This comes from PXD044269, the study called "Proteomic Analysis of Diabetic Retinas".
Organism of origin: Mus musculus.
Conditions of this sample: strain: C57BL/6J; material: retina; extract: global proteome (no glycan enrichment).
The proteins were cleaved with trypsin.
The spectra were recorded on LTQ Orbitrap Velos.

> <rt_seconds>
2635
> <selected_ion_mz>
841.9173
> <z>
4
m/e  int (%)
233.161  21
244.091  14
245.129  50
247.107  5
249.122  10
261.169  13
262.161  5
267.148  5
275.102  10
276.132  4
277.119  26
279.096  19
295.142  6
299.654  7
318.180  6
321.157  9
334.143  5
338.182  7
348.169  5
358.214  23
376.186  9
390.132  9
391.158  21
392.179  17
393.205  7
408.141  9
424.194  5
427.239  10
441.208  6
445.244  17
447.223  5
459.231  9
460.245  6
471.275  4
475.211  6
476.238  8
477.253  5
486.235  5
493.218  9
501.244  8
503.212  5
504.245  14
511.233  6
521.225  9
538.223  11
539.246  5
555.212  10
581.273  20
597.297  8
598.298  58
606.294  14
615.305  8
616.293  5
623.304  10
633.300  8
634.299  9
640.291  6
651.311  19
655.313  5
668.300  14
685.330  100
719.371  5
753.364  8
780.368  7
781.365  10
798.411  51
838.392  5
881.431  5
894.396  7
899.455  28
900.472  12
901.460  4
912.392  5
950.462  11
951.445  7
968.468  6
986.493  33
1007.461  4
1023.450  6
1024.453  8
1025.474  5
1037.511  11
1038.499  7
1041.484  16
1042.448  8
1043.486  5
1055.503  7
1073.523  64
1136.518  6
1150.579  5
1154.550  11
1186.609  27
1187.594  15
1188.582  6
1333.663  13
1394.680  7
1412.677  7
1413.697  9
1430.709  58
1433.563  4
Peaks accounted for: 338.182 y2 +YR | 501.244 y3 +Y | 598.298 y4 +P | 299.654 y4++ | 685.330 y5 +S | 798.411 y6 +I | 899.455 y7 +T | 986.493 y8 +S | 1073.523 y9 +S | 1186.609 y10 +L | 1333.663 y11 +F | 376.186 b3 +LFD | 504.245 b4 +Q | 651.311 b5 +F | 1154.550 b10 | 321.157 y2-NH3 | 581.273 y4-NH3 | 668.300 y5-NH3 | 1055.503 y9-H2O | 1413.697 y12-NH3 | 486.235 b4-H2O | 633.300 b5-H2O | 780.368 b6-H2O | 781.365 b6-NH3 | 1023.450 b9-H2O | 233.161 a2 | 244.091 int(DQ) | 245.129 int(PF) | 249.122 int(FE-CO) | 267.148 int(FF-CO) | 276.132 int(QF) | 277.119 int(FE) | 279.096 int(YD) | 295.142 int(FF) | 318.180 int(GLF) | 358.214 int(LPF) | 390.132 int(EYD-H2O) | 391.158 int(FDQ) | 392.179 int(YDL) | 408.141 int(EYD) | 445.244 int(PFLS) | 447.223 int(EGLF) | 521.225 int(EYDL) | 555.212 int(FEYD)
Peptide: LFDQFFGEGLFEYDLLPFLSSTISPYYR (secure)
Mods: none
Formula: C164H226N32O45
Calculated mass: 3363.6380 Da
Bonds covered: 14 of 27
Source protein: Alpha-crystallin A chain (Cryaa, P24622)
Residues: 22-49
Measured neutral mass: 3363.640 Da
Residues whose order the peaks leave open: L1-D3, F6-L10, F11-P17, Y27-R28